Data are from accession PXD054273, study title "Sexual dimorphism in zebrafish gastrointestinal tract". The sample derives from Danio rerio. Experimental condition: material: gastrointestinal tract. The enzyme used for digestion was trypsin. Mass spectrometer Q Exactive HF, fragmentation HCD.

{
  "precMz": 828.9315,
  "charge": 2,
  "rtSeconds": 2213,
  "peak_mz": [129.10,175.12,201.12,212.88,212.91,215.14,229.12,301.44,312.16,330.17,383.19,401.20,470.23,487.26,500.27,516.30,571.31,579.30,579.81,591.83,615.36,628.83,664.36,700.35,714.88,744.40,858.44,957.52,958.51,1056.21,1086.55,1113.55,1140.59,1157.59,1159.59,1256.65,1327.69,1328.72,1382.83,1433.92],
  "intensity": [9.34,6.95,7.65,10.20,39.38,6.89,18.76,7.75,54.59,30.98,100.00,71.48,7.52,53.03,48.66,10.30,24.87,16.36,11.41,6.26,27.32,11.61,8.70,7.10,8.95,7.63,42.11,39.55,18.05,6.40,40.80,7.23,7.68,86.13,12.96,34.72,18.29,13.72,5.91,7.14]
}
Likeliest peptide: (fo)-SITAVAEVNEKPNTR (prob. 85%); alternatively other (prob. 15%)
Mods: formylation on the N-terminus
Calculated mass: 1655.8479 Da
Bonds covered: 11 of 14
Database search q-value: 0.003
Protein's organism: Danio rerio
Annotation:
383.19 b4-H2O
1157.59 y10
401.20 b4
312.16 b3-H2O
487.26 y4
500.27 b5
858.44 y7
1086.55 y9
957.52 y8
1256.65 y11
330.17 b3
615.36 y5
571.31 b6
229.12 b2
1327.69 y12
579.30 y10++
628.83 y11++
714.88 y13++
664.36 y12++
201.12 a2
744.40 y6
470.23 y4-NH3
700.35 b7
175.12 y1
215.14 int. IT